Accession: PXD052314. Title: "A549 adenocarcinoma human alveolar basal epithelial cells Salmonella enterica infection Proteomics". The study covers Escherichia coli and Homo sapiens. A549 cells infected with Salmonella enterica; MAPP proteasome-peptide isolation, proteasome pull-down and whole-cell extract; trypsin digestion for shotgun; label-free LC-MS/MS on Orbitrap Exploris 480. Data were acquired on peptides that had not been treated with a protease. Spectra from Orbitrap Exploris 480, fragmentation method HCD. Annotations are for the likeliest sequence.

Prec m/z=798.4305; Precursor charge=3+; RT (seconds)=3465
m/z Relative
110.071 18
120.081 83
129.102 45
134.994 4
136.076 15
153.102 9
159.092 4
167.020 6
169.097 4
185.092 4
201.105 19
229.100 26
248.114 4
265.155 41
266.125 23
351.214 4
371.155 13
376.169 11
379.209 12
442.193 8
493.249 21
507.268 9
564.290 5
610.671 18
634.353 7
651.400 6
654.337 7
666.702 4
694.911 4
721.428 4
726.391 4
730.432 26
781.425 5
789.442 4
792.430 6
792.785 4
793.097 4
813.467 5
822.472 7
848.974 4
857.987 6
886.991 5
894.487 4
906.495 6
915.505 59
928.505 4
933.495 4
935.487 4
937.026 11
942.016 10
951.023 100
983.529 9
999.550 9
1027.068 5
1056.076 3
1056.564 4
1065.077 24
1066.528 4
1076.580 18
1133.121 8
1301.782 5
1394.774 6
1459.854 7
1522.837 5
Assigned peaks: 110.071 -> imm(H), 120.081 -> imm(F), 169.097 -> int(AP), 185.092 -> int(PS), 201.105 -> int(PM-CO), 229.100 -> int(PM), 248.114 -> b3-H2O, 265.155 -> y2, 266.125 -> b3, 351.214 -> a4, 371.155 -> int(PSAD), 376.169 -> int(PMF), 379.209 -> b4, 442.193 -> int(PSADA), 493.249 -> y4, 507.268 -> b5, 564.290 -> b6, 651.400 -> b13 2+, 694.911 -> b14 2+, 721.428 -> b15-H2O 2+, 730.432 -> b15 2+, 792.430 -> prec-H2O 3+, 813.467 -> b17-H2O 2+, 822.472 -> b17 2+, 857.987 -> b18 2+, 886.991 -> y17 2+, 906.495 -> b19-H2O 2+, 915.505 -> b19 2+, 942.016 -> b20-H2O 2+, 951.023 -> b20 2+, 999.550 -> b21 2+, 1056.564 -> b22-NH3 2+, 1065.077 -> b22 2+, 1133.121 -> y22 2+, 1301.782 -> b13, 1459.854 -> b15
Best hit: GAHLQGGAKRVIISAPSADAPMFV
Certainty: 99%
Modifications: none | Precursor error: +0.5 ppm | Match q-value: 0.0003 | Protein: Glyceraldehyde-3-phosphate dehydrogenase (GAPDH, P04406) | Observed mass: 2392.270 Da | Order not fixed by the main ion series: G1-A2, A8-I13, P16-S17, F23-V24